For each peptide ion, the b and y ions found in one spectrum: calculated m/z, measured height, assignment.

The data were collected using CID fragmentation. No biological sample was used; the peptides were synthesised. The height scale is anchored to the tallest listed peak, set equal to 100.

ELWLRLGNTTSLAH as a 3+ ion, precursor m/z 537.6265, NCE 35
m=243.134 h=5 "b(2)"
m=340.198 h=9 "y(3)"
m=372.188 h=5 "y(7)^2+"
m=427.230 h=36 "y(4)"
m=429.213 h=5 "b(3)"
m=457.241 h=45 "y(9)^2+"
m=528.278 h=27 "y(5)"
m=591.833 h=32 "y(11)^2+"
m=592.825 h=27 "b(10)^2+"
m=629.325 h=14 "y(6)"
m=684.873 h=100 "y(12)^2+"
m=743.368 h=14 "y(7)"
m=800.390 h=9 "y(8)"

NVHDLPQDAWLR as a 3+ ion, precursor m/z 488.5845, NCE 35
m=175.119 h=6 "y(1)"
m=214.119 h=1 "b(2)"
m=237.645 h=2 "y(3)^2+"
m=273.163 h=5 "y(4)^2+"
m=288.203 h=20 "y(2)"
m=290.148 h=2 "b(5)^2+"
m=330.677 h=11 "y(5)^2+"
m=338.674 h=17 "b(6)^2+"
m=351.178 h=2 "b(3)"
m=394.706 h=27 "y(6)^2+"
m=402.704 h=94 "b(7)^2+"
m=443.233 h=55 "y(7)^2+"
m=460.217 h=80 "b(8)^2+"
m=466.204 h=13 "b(4)"
m=474.282 h=100 "y(3)"
m=495.736 h=20 "b(9)^2+"
m=499.775 h=2 "y(8)^2+"
m=545.319 h=45 "y(4)"
m=557.288 h=2 "y(9)^2+"
m=579.289 h=83 "b(5)"
m=588.775 h=34 "b(10)^2+"
m=625.817 h=10 "y(10)^2+"
m=645.317 h=10 "b(11)^2+"
m=660.346 h=94 "y(5)"
m=675.352 h=3 "y(11)^2+"
m=676.341 h=7 "b(6)"
m=788.405 h=10 "y(6)"
m=804.400 h=8 "b(7)"
m=919.427 h=4 "b(8)"
m=990.464 h=3 "b(9)"

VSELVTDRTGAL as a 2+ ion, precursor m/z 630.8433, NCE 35
m=316.150 h=7 "b(3)"
m=361.208 h=8 "y(4)"
m=416.730 h=2 "y(8)^2+"
m=429.234 h=24 "b(4)"
m=473.272 h=2 "y(9)^2+"
m=501.267 h=4 "b(9)^2+"
m=517.309 h=13 "y(5)"
m=528.303 h=42 "b(5)"
m=529.777 h=14 "b(10)^2+"
m=537.793 h=8 "y(10)^2+"
m=565.296 h=14 "b(11)^2+"
m=581.309 h=5 "y(11)^2+"
m=733.384 h=100 "y(7)"
m=832.452 h=29 "y(8)"
m=900.479 h=15 "b(8)"
m=945.536 h=10 "y(9)"
m=1001.526 h=2 "b(9)"
m=1058.548 h=3 "b(10)"
m=1074.579 h=2 "y(10)"

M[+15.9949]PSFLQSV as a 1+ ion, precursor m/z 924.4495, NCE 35
m=332.127 h=3 "b(3)"
m=333.177 h=7 "y(3)"
m=446.261 h=1 "y(4)"
m=479.196 h=15 "b(4)"
m=592.280 h=60 "b(5)"
m=593.329 h=13 "y(5)"
m=680.361 h=14 "y(6)"
m=720.339 h=100 "b(6)"
m=777.414 h=6 "y(7)"
m=807.371 h=74 "b(7)"

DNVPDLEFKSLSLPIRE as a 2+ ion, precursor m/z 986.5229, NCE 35
m=514.298 h=25 "y(4)"
m=595.351 h=2 "y(10)^2+"
m=627.382 h=9 "y(5)"
m=654.309 h=2 "b(6)"
m=714.414 h=19 "y(6)"
m=716.414 h=12 "y(12)^2+"
m=773.927 h=2 "y(13)^2+"
m=783.352 h=5 "b(7)"
m=822.454 h=100 "y(14)^2+"
m=827.499 h=11 "y(7)"
m=871.988 h=11 "y(15)^2+"
m=912.996 h=9 "b(16)^2+"
m=914.531 h=39 "y(8)"
m=929.009 h=38 "y(16)^2+"
m=930.420 h=9 "b(8)"
m=1042.625 h=16 "y(9)"
m=1145.547 h=3 "b(10)"
m=1189.694 h=26 "y(10)"
m=1258.631 h=3 "b(11)"
m=1318.737 h=13 "y(11)"
m=1345.663 h=2 "b(12)"
m=1431.821 h=7 "y(12)"
m=1458.747 h=5 "b(13)"
m=1546.848 h=3 "y(13)"
m=1643.900 h=24 "y(14)"

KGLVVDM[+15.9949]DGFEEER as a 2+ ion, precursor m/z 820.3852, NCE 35
m=304.162 h=20 "y(2)"
m=398.276 h=20 "b(4)"
m=433.204 h=10 "y(3)"
m=497.345 h=20 "b(5)"
m=562.247 h=5 "y(4)"
m=612.372 h=55 "b(6)"
m=756.338 h=10 "y(13)^2+"
m=766.337 h=100 "y(6)"
m=874.434 h=55 "b(8)"
m=881.364 h=20 "y(7)"
m=1028.399 h=65 "y(8)"
m=1143.426 h=55 "y(9)"
m=1207.566 h=5 "b(11)"
m=1242.494 h=40 "y(10)"
m=1336.609 h=15 "b(12)"
m=1341.563 h=10 "y(11)"
m=1465.651 h=5 "b(13)"
m=1511.668 h=15 "y(13)"

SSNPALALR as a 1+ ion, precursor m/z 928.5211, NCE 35
m=288.203 h=6 "y(2)"
m=289.114 h=2 "b(3)"
m=359.240 h=13 "y(3)"
m=386.167 h=6 "b(4)"
m=457.204 h=19 "b(5)"
m=472.324 h=10 "y(4)"
m=543.361 h=4 "y(5)"
m=570.288 h=26 "b(6)"
m=640.414 h=100 "y(6)"
m=641.325 h=57 "b(7)"
m=754.457 h=49 "y(7)"
m=841.489 h=10 "y(8)"

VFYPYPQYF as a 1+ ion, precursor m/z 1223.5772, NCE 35
m=554.261 h=59 "y(4)"
m=670.324 h=4 "b(5)"
m=717.324 h=3 "y(5)"
m=814.377 h=100 "y(6)"
m=895.435 h=11 "b(7)"
m=977.440 h=39 "y(7)"
m=1058.498 h=39 "b(8)"

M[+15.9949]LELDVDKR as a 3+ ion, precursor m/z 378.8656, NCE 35
m=259.158 h=48 "y(4)^2+"
m=261.127 h=14 "b(2)"
m=303.214 h=10 "y(2)"
m=373.214 h=24 "y(6)^2+"
m=437.735 h=100 "y(7)^2+"
m=494.277 h=38 "y(8)^2+"
m=618.280 h=10 "b(5)"